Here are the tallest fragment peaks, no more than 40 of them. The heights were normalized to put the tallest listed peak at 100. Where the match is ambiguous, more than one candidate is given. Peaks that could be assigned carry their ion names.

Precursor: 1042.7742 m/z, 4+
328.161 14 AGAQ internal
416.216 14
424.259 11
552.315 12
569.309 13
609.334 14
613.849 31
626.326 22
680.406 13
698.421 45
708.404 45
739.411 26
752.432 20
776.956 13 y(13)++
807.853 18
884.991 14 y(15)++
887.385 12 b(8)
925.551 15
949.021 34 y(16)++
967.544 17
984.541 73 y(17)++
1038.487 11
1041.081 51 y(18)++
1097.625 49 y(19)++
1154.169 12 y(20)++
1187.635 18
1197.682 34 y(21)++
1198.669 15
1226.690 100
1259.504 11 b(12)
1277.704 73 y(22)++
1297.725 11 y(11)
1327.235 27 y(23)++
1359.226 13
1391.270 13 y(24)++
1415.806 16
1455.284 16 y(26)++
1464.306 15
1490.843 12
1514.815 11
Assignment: VLC[+57.0215]GEEQADADAGAQVC[+57.0215]SLLLAQSEVRPQC[+57.0215]LLLVLAN[+0.9840]R
ID confidence: tentative
Competing matches: VLC[+57.0215]GEEQADADAGAQVC[+57.0215]SLLLAQSEVRPQ[+0.9840]C[+57.0215]LLLVLANR (doubtful)

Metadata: The sample comes from Homo sapiens. Conditions of this sample: material: lung tissue; clinical group: lung adenocarcinoma tumor; method: nanoLC-MS/MS, Q Exactive Plus, data-dependent, label-free. Protein cleavage by trypsin. Note that fragmentation was by HCD.